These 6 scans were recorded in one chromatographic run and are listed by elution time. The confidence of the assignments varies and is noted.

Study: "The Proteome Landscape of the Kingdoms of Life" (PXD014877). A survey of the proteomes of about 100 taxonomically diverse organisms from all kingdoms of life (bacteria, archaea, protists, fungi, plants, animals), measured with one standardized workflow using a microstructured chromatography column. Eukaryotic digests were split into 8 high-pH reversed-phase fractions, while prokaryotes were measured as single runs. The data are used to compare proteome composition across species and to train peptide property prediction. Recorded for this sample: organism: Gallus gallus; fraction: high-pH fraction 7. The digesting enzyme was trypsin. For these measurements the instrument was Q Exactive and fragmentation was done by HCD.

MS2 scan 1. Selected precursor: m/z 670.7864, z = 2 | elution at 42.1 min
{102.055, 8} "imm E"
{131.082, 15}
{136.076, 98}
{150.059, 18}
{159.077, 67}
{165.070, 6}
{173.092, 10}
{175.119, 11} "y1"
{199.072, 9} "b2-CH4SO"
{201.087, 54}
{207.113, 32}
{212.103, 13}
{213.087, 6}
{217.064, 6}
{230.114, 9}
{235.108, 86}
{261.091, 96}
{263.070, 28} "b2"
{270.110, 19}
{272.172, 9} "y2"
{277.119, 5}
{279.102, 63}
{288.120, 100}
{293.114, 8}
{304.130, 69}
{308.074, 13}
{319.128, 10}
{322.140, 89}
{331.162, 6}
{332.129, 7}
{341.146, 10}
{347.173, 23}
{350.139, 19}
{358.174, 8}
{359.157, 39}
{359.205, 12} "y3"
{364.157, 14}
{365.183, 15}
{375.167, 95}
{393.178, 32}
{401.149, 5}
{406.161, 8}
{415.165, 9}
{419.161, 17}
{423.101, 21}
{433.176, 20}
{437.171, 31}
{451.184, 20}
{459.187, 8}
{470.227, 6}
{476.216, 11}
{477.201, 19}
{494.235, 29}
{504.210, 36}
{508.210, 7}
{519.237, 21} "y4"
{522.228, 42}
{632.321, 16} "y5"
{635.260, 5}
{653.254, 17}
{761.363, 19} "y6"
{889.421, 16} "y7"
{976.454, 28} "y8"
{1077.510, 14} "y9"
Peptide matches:
1. M(+15.99)DTSQEIC(+57.02)SPR with an M+1 precursor (very likely, 90%)
Source protein: Nuclear pore complex protein Nup98-Nup96 (NUP98, A0A8V0XI70)
Precursor neutral mass: 1339.558 Da (M+1 peak)
Stretches of unproven order: M1-D2

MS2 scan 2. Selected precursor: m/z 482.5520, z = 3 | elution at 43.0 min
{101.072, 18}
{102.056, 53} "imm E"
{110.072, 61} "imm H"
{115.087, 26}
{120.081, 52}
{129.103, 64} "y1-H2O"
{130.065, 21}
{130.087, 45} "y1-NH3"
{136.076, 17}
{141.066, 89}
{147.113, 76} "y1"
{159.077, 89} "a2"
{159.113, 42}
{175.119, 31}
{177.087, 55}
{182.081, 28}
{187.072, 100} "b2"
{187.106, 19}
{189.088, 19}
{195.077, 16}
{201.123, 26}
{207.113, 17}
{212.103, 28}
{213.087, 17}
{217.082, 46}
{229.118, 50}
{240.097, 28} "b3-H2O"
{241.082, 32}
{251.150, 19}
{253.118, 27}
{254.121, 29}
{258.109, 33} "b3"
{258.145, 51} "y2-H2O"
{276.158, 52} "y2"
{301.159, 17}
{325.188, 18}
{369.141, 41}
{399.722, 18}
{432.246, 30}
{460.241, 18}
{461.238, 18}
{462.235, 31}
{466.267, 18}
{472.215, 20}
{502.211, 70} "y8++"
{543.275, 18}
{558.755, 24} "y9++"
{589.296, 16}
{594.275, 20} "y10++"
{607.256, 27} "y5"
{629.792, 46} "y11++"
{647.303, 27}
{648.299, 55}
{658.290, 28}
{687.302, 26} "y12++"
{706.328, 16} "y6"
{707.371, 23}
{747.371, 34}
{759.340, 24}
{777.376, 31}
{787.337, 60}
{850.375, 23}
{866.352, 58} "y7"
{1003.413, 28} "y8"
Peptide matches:
1. ADAALHC(+57.02)VSEDEK with an M+1 precursor (near certain, 99%)
Source protein: Nesprin-3 (SYNE3, A0A8V0Z625)
Precursor neutral mass: 1444.634 Da (M+1 peak)
Stretches of unproven order: S9-D11

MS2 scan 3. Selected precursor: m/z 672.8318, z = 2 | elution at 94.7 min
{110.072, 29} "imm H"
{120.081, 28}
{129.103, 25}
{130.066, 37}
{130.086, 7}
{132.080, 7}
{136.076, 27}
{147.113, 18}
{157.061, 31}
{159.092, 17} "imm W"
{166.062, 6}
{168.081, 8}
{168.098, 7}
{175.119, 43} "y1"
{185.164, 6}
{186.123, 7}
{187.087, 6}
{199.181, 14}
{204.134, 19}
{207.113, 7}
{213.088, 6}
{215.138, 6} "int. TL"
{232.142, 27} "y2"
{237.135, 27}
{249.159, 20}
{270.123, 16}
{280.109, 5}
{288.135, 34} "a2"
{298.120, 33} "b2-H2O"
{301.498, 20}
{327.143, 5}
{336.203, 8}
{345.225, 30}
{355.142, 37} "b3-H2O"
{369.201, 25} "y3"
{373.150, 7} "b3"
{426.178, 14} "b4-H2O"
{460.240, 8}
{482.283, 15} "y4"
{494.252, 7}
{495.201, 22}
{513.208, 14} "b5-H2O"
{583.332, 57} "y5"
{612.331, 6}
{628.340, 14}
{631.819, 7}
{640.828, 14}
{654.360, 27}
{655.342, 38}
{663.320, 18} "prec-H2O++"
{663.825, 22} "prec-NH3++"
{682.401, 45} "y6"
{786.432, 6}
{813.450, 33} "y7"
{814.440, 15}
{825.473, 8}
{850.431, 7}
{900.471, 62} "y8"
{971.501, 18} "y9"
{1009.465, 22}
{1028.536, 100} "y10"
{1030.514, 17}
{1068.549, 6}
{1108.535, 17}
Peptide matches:
1. EWGASMVTLHGR with an M+1 precursor (near certain, 99%)
Source protein: tRNA-dihydrouridine(47) synthase [NAD(P)(+)] (DUS3L, A0A8V1A9N7)
Precursor neutral mass: 1343.649 Da (M+1 peak)
Stretches of unproven order: E1-W2

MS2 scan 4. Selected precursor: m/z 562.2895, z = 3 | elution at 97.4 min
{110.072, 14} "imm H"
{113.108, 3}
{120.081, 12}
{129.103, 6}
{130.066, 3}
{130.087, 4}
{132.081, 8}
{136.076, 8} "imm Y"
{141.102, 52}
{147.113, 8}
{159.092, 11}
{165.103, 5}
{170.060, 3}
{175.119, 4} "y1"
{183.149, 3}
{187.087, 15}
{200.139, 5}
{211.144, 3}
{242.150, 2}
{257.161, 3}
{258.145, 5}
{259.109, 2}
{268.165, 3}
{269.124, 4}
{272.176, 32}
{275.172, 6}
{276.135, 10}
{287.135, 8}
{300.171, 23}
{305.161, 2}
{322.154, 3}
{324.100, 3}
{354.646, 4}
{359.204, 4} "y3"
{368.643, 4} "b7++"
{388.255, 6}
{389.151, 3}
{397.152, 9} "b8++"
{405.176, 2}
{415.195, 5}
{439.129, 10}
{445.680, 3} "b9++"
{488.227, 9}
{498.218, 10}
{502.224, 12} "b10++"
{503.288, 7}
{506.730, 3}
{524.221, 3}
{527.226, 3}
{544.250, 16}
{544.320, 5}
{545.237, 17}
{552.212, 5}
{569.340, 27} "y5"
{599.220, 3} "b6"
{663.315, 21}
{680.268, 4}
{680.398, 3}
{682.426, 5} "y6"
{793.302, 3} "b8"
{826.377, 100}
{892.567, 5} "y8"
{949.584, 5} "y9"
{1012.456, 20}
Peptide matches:
1. HD(-18.01)GYGSHGPLLPLPSR (toss-up, 55%)
2. HDGYGS(-18.01)HGPLLPLPSR (long shot, 30%)
Precursor neutral mass: 1683.847 Da

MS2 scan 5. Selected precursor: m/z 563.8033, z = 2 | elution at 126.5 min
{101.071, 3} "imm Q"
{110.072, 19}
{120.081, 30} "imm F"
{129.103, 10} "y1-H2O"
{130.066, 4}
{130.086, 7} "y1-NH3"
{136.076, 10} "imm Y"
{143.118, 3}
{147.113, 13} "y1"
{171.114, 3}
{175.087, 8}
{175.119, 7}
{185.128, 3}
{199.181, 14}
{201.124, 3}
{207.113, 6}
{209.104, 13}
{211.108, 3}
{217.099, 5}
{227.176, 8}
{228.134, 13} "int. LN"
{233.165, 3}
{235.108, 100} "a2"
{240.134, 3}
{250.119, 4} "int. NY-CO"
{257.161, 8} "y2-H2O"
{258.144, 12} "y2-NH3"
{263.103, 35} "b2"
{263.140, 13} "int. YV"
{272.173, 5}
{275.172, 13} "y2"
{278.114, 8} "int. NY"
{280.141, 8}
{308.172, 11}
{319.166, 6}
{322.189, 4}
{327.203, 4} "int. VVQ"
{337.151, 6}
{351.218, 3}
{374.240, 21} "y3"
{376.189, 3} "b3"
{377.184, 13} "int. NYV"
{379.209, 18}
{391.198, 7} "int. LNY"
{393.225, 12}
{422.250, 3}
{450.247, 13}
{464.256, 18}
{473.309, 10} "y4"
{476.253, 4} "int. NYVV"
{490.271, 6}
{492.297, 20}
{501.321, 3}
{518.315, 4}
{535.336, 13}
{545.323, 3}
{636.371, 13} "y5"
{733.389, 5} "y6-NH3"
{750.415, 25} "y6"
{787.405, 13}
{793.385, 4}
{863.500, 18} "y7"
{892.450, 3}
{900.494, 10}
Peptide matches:
1. DFLNYVVQK with an M+1 precursor (near certain, 99%)
Precursor neutral mass: 1125.592 Da (M+1 peak)
Stretches of unproven order: D1-F2

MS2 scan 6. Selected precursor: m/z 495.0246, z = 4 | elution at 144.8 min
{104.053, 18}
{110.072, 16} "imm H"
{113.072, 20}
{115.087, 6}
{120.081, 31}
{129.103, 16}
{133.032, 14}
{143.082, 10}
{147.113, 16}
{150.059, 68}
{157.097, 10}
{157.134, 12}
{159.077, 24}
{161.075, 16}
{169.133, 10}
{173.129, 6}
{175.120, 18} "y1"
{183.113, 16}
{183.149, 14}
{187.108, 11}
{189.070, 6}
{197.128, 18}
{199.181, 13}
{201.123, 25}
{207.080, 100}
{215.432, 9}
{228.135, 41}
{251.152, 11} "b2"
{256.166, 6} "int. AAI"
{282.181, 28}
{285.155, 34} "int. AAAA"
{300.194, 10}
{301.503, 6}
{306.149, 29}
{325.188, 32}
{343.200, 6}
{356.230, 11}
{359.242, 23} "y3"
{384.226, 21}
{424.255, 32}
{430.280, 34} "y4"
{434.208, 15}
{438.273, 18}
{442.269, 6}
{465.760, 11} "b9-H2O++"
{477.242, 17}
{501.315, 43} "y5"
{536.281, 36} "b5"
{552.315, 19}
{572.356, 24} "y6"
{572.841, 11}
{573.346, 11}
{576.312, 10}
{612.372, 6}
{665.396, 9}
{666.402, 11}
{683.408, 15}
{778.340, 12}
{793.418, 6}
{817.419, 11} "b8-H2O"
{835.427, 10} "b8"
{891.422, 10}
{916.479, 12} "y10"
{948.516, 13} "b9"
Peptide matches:
1. LHEGVPTTLIADSAAAAAIR (near certain, 99%)
Source protein: Methylthioribose-1-phosphate isomerase (MRI1, A0A8V0XJU7)
Precursor neutral mass: 1976.069 Da
Stretches of unproven order: L1-H2, E3-V5, P6-T8, A11-A14, A18-I19